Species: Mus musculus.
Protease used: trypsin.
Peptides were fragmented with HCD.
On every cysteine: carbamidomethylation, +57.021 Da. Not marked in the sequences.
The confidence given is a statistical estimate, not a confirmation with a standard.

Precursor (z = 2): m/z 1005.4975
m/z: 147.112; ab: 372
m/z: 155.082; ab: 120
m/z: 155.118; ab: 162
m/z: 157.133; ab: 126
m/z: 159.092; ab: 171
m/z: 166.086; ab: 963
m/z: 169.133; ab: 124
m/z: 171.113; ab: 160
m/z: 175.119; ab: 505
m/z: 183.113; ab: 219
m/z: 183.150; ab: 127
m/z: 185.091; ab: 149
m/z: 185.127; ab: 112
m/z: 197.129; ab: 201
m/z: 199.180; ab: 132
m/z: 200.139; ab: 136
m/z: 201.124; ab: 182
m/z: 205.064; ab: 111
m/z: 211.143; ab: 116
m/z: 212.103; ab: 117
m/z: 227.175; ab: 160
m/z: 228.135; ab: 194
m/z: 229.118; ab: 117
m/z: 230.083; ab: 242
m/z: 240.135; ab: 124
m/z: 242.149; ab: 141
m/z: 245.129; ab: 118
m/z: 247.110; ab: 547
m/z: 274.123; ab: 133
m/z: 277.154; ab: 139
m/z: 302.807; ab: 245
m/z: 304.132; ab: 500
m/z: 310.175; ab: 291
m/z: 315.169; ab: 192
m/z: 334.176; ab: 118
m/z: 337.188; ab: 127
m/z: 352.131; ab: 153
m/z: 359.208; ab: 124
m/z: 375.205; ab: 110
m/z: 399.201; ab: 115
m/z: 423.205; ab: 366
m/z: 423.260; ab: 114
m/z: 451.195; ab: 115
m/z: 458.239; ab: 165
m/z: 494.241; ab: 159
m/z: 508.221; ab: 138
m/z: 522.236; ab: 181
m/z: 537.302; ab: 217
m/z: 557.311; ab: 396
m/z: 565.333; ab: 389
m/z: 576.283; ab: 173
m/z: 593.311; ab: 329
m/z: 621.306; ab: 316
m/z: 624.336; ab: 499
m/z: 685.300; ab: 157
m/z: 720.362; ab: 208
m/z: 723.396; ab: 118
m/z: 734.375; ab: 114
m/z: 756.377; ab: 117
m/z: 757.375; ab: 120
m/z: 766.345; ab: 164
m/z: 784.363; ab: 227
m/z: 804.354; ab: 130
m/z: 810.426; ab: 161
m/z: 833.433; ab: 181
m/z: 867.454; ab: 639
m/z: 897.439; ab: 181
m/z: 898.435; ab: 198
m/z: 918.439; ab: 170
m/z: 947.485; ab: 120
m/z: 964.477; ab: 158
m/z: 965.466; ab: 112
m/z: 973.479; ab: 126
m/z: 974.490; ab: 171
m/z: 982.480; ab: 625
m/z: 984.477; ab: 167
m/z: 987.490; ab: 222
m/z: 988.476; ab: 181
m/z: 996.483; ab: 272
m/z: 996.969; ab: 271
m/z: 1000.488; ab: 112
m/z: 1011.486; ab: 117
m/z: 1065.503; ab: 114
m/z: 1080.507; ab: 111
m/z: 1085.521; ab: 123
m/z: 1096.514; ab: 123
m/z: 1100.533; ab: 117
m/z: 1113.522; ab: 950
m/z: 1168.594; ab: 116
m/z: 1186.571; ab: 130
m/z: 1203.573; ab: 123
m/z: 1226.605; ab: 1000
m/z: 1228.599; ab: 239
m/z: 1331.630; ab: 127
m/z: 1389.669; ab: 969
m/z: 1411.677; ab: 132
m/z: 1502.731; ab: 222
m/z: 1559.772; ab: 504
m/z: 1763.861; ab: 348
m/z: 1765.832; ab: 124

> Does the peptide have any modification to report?
Yes - oxidation on M2.

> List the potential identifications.
VM(ox)GFGLYLMDGSVSNIYK
Certainty: 0.90

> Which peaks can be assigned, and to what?
1226.605 y11 | 1389.669 y12 | 1113.522 y10 | 867.454 y8 | 982.480 y9 | 247.110 b2 | 1559.772 y14 | 304.132 b3 | 624.336 y5 | 147.112 y1 | 423.205 a4 | 1763.861 y16 | 593.311 a6 | 621.306 b6 | 310.175 y2 | 996.483 prec-H2O++ | 996.969 prec-NH3++ | 784.363 b7 | 183.113 b2-CH4SO | 537.302 y4 | 228.135 int NI | 810.426 y7 | 171.113 int GL | 964.477 y9-H2O | 352.131 int M(ox)GF | 277.154 int LY | 508.221 b5 | 200.139 int NI-CO | 240.135 b3-CH4SO | 245.129 int LM | 723.396 y6 | 334.176 int GLY | 756.377 a7 | 451.195 b4 | 423.260 y3 | 205.064 int M(ox)G

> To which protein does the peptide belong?
Cytoplasmic FMR1-interacting protein 1 (Cyfip1, Q7TMB8), residues 266 to 283.

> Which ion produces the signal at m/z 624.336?
m/z 624.336: y5, the last 5 residues (SNIYK), charge 1+.